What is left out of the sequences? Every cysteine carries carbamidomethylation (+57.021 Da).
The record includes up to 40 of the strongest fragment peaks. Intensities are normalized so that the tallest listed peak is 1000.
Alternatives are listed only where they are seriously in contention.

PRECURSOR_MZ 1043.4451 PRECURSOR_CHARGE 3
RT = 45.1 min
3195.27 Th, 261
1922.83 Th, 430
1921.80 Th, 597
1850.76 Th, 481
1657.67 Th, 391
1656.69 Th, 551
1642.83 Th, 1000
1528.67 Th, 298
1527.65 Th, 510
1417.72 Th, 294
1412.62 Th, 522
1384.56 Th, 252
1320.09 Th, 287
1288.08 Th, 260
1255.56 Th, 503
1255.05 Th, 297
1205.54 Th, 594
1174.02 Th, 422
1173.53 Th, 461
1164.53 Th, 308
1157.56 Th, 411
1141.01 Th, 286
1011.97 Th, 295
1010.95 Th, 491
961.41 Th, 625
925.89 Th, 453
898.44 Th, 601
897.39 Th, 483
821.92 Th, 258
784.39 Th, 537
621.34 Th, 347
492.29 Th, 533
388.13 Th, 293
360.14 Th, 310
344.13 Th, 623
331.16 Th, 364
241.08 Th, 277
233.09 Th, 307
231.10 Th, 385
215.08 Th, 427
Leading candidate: MTEEEVEM[Oxidation]LVAGHEDSN[Ammonia-loss]GCINYEAFVR
Certainty: 0.70
Other possibilities: n/a
Peak labels: 215.08 b2-H2O; 231.10 TE internal; 233.09 b2; 344.13 b3-H2O; 360.14 TEE internal; 388.13 EEE internal; 492.29 y4; 621.34 y5; 784.39 y6; 897.39 y15^2+; 898.44 y7; 925.89 y16^2+; 961.41 y17^2+; 1010.95 y18^2+; 1141.01 y20^2+; 1205.54 y21^2+; 1255.05 y22^2+; 1412.62 y12; 1527.65 y13; 1656.69 y14; 1850.76 y16; 1921.80 y17

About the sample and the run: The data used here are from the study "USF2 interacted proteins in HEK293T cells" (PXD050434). The sample is from Homo sapiens. Proteins were subjected to digestion with trypsin. MS2 spectra: HCD, acquired on Orbitrap Exploris 240.